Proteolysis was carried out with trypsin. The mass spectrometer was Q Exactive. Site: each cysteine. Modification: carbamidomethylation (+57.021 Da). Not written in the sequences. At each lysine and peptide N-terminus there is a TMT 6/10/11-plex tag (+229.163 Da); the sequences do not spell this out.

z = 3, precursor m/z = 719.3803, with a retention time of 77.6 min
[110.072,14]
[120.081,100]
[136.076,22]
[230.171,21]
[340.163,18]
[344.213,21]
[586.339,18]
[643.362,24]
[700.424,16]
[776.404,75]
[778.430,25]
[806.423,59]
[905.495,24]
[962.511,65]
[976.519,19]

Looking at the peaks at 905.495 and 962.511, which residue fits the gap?
A residue mass of 57.021, that of glycine (G), matches the observed gap of 57.016.

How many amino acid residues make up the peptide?
17 amino acid residues.

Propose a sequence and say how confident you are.
1. NLEGYVGFASLPNQVYR (confidence 99%)

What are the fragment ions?
| m/z | ion |
|---|---|
| 120.081 | F immonium |
| 136.076 | Y immonium |
| 230.171 | whole tag |
| 340.163 | internal-PNQ |
| 344.213 | b1+ |
| 586.339 | b3+ |
| 643.362 | b4+ |
| 776.404 | y6+ |
| 778.430 | a5+ |
| 806.423 | b5+ |
| 905.495 | b6+ |
| 962.511 | b7+ |
| 976.519 | y8+ |

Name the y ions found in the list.
y6 and y8.

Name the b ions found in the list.
b1, b3, b4, b5, b6 and b7.

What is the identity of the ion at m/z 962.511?
m/z 962.511 represents b7+, namely the first 7 residues (NLEGYVG), charge 1+.